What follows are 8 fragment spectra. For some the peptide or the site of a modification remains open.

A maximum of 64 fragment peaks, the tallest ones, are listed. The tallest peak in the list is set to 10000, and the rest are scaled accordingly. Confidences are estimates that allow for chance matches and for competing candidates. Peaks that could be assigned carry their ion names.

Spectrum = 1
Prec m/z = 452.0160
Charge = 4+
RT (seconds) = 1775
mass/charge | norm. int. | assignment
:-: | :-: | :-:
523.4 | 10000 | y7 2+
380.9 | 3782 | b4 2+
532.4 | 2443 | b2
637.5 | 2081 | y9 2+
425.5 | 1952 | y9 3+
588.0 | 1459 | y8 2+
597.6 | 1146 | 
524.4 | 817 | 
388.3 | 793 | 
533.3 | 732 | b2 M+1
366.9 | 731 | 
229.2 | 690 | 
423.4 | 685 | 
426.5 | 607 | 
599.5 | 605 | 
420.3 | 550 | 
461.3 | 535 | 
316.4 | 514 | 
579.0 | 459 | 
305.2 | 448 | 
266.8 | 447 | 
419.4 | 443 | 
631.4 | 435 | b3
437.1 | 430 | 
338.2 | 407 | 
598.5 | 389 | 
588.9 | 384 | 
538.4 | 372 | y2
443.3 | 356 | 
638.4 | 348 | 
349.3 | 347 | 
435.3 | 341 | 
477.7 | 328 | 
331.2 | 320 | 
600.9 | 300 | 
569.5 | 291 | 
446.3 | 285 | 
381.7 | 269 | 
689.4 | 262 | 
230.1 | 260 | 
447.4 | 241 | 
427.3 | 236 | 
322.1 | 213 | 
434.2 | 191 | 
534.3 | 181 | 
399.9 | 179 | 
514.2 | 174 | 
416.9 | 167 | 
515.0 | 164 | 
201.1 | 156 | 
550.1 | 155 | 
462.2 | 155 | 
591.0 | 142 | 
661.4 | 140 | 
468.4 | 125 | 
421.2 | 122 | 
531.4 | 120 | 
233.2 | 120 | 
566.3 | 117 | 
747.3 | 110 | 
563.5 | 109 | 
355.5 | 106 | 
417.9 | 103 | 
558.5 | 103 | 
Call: VK[TMTpro]VEPSHDASK[TMTpro] - 0.98
Bond coverage: 4 of 10 | Precursor neutral mass: 1804.035 Da

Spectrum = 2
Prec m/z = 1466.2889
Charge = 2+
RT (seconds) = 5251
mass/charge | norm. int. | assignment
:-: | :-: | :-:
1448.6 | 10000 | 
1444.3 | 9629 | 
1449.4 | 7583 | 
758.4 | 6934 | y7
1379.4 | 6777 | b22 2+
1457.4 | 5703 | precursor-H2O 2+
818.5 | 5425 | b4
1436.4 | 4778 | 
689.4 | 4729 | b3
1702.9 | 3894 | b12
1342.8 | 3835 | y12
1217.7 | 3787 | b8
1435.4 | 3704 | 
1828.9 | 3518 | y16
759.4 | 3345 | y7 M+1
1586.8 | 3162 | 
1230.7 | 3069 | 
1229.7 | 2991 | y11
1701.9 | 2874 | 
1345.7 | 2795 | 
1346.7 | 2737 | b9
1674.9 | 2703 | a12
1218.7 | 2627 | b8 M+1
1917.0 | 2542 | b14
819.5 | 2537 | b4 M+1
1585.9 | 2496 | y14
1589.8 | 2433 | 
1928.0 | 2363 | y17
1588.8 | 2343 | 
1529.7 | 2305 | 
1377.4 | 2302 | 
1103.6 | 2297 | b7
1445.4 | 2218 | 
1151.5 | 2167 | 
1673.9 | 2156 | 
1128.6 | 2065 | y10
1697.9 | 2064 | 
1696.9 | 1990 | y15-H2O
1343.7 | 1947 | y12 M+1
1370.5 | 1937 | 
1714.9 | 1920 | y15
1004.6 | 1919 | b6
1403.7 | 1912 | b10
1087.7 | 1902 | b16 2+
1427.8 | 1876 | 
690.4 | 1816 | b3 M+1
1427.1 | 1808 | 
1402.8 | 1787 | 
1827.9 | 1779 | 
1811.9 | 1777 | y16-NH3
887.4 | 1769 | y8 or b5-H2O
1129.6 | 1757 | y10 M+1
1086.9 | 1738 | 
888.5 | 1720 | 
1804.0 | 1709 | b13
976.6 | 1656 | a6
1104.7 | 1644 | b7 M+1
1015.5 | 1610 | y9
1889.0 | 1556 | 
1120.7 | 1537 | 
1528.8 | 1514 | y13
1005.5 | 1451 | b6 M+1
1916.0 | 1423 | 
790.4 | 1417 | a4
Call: [TMTpro]-RVEESVVNQ[Deamidated]GWITLQEAGINLDR - 0.65; else [TMTpro]-RVEESVVN[Deamidated]QGWITLQEAGINLDR - 0.10; else [TMTpro]-RVEESVVNQGWITLQ[Deamidated]EAGINLDR - 0.10
Precursor neutral mass: 2930.563 Da

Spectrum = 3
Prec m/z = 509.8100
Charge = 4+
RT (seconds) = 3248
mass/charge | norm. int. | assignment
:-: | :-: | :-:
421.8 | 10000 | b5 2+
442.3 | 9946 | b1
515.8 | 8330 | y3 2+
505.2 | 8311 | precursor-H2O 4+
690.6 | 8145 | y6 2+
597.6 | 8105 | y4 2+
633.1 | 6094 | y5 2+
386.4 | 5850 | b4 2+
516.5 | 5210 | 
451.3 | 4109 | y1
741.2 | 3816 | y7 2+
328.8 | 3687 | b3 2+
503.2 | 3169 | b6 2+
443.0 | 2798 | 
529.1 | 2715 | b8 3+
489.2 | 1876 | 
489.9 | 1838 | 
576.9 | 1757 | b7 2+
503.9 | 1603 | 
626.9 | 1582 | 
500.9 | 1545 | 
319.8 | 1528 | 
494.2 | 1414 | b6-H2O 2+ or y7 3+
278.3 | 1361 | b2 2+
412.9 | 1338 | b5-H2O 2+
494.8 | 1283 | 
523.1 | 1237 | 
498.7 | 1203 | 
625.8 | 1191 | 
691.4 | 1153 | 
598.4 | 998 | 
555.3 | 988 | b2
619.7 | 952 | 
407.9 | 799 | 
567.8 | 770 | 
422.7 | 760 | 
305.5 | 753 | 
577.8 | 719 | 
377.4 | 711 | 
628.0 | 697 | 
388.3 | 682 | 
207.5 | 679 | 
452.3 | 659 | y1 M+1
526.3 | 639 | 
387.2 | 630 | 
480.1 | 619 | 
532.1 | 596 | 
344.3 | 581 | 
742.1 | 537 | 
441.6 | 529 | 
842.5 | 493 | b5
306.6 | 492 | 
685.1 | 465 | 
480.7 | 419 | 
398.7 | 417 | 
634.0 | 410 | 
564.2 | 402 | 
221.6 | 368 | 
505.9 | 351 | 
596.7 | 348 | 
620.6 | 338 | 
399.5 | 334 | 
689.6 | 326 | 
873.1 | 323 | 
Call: [TMTpro]-HLTDAYFK[TMTpro]K[TMTpro] as its M+1 isotope - 0.99
Bond coverage: 8 of 8 | Precursor neutral mass: 2035.211 Da (M+1 peak)

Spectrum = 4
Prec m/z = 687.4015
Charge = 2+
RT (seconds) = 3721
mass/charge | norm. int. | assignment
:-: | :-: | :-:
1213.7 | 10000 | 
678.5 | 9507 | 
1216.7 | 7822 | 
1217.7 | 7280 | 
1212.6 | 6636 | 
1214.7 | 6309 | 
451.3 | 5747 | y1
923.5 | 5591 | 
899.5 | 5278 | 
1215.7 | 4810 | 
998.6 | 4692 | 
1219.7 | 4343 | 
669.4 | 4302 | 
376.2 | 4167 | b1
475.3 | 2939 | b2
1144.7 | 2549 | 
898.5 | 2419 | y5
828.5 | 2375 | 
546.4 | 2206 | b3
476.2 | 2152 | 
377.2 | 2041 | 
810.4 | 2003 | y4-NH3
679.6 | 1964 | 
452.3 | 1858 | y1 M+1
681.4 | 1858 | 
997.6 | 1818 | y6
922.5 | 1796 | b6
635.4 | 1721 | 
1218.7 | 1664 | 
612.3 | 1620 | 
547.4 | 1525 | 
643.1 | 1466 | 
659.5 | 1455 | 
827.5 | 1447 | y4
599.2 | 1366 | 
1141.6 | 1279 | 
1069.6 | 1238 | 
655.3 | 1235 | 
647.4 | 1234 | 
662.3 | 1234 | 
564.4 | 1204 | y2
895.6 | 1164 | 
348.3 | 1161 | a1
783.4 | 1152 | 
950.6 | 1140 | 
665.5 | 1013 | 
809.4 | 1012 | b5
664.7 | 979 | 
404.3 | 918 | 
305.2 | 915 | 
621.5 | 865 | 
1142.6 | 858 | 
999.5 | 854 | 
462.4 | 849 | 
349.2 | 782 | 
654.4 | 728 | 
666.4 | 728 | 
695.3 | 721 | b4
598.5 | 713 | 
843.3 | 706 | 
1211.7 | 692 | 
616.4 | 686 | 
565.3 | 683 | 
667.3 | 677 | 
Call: [TMTpro]-AVAC[Methylthio]NIK[TMTpro] as its M+1 isotope - 0.99
Bond coverage: 6 of 6 | Precursor neutral mass: 1372.788 Da (M+1 peak)

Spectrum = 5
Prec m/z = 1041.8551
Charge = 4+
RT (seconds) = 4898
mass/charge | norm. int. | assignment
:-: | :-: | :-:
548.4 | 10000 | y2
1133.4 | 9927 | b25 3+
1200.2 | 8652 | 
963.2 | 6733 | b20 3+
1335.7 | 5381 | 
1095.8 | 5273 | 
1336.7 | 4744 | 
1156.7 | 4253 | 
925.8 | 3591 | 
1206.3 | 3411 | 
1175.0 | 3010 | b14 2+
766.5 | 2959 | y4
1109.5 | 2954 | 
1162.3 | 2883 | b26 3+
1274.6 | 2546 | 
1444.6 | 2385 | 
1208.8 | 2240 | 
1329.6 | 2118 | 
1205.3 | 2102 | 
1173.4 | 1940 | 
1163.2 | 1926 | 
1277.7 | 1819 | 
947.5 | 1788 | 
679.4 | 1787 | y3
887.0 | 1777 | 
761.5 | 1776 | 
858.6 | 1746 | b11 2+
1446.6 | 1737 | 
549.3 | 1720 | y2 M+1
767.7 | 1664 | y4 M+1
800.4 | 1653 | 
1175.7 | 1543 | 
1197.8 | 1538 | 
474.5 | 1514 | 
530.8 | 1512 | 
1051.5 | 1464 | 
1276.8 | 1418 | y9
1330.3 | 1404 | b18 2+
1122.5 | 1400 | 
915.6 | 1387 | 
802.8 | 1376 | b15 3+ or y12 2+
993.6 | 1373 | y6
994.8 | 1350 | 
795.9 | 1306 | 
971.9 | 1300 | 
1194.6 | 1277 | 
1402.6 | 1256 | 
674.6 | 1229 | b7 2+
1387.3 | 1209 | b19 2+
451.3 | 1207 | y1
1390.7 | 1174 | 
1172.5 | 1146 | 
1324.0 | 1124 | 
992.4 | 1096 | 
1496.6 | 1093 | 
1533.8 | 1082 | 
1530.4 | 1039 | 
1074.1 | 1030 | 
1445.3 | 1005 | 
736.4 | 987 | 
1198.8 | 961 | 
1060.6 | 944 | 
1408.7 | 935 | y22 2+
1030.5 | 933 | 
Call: [TMTpro]-GPDVK[TMTpro]LEGPDVSLK[TMTpro]GPGVDLPSVNLSMPK[TMTpro] as its M+2 isotope - 0.85; else [TMTpro]-GPDVK[TMTpro]LEGPDVSLK[TMTpro]GPGVDLPSVN[Deamidated]LSMPK[TMTpro] as its M+1 isotope - 0.05
Deamidation and a 13C precursor both add about 1 Da.
Bond coverage: 11 of 28 | Precursor neutral mass: 4163.391 Da (M+2 peak)

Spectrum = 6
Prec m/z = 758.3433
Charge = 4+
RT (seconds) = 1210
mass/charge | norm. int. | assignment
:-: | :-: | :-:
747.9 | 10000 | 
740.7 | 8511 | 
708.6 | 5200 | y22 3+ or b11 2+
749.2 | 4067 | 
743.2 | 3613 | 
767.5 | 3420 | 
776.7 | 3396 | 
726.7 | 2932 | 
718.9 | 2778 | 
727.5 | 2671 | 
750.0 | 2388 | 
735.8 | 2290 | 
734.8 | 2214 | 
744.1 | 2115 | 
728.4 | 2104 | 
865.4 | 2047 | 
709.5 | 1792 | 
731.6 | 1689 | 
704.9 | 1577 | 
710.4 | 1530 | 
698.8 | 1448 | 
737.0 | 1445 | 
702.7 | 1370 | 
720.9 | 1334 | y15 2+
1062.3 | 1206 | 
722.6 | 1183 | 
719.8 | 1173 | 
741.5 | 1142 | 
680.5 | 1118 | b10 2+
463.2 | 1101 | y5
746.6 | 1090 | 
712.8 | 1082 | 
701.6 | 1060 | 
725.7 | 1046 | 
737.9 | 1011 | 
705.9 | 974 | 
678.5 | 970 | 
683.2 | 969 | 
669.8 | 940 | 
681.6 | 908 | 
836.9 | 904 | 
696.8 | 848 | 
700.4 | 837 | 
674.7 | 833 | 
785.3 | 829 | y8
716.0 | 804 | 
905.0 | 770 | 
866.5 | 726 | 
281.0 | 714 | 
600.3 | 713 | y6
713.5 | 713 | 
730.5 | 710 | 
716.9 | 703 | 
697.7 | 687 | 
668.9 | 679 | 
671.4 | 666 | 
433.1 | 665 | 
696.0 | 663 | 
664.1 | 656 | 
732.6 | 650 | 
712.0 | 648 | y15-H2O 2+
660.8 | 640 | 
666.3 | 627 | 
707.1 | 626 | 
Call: [TMTpro]-SGQSSRGEQ[Deamidated]HGSSSGSSSSYGQHGSGSR - 0.20; else [TMTpro]-SGQ[Deamidated]SSRGEQHGSSSGSSSSYGQHGSGSR - 0.10
Positional isomers that this scan does not fully resolve.
Precursor neutral mass: 3029.344 Da

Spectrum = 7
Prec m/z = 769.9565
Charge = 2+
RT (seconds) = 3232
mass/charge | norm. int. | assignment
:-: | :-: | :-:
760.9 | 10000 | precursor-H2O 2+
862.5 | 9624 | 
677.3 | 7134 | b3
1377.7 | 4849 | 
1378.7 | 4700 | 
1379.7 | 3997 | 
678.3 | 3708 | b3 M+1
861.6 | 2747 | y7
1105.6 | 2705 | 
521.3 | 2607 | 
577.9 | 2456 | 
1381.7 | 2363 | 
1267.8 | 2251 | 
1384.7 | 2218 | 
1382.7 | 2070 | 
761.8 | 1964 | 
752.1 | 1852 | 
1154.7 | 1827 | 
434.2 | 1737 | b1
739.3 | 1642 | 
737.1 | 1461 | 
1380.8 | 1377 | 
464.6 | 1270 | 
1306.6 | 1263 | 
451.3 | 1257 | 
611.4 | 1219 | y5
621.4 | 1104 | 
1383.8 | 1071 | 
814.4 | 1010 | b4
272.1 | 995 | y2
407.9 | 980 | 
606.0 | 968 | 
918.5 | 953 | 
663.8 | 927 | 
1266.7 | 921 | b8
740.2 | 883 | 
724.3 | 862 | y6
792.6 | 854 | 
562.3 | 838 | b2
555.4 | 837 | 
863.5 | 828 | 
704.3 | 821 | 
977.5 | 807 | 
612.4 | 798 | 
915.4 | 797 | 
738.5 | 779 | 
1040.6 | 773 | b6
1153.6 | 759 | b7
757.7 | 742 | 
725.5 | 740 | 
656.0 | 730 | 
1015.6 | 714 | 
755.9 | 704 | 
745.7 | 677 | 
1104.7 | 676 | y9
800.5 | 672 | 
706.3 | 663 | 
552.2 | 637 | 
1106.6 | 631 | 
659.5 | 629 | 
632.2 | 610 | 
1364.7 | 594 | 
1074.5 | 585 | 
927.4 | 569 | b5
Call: [TMTpro]-EQDHIIIIPR as its M+1 isotope - 0.99
Bond coverage: 8 of 9 | Precursor neutral mass: 1537.898 Da (M+1 peak)

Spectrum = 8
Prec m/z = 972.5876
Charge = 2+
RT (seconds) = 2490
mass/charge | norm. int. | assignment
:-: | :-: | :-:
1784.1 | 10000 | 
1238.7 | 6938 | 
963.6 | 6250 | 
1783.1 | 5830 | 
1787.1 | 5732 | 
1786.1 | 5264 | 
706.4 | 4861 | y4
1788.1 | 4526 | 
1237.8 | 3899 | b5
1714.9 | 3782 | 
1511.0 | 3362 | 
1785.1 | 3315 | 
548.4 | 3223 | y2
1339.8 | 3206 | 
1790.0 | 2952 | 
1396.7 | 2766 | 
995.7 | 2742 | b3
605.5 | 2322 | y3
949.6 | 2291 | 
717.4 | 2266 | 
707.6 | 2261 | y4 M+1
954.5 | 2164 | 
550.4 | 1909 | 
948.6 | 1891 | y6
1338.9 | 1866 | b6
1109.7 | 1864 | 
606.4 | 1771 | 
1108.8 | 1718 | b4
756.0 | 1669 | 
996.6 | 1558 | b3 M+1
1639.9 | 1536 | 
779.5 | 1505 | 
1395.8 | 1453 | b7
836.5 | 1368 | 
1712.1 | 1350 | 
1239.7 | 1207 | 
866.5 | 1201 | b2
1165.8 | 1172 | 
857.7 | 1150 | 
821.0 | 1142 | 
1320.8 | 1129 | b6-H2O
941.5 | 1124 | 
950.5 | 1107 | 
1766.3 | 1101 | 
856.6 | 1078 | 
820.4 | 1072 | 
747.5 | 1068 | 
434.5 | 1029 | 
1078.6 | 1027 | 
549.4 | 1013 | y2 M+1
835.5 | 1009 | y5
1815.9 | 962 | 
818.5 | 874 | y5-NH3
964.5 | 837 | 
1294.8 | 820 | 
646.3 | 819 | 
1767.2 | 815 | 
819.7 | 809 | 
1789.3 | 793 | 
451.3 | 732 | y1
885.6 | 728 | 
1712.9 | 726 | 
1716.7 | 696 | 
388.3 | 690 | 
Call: [TMTpro]-EK[TMTpro]ELETGPK[TMTpro] as its M+1 isotope - 0.99
Bond coverage: 7 of 8 | Precursor neutral mass: 1943.161 Da (M+1 peak)

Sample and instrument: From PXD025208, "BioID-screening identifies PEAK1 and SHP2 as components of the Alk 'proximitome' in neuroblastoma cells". The sample under study is from Homo sapiens. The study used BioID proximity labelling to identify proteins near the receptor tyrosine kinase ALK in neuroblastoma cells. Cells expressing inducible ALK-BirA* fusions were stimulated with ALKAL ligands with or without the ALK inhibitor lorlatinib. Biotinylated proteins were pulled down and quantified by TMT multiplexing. Streptavidin pull-down of biotinylated proteins, on-bead LysC/trypsin digestion, TMTpro 16-plex labelling, high-pH reversed-phase fractionation into 5 fractions; nanoLC C18 on Orbitrap Fusion Lumos, SPS-MS3 reporter quantitation. Recorded for this sample: strain: neuroblastoma cell line expressing inducible ALK-BirA*; material: cells; extract: streptavidin pull-down of biotinylated proteins. The digesting enzyme was trypsin. Note that the data were acquired on Orbitrap Fusion Lumos with CID fragmentation. Fragment m/z values are accurate only to about 0.5.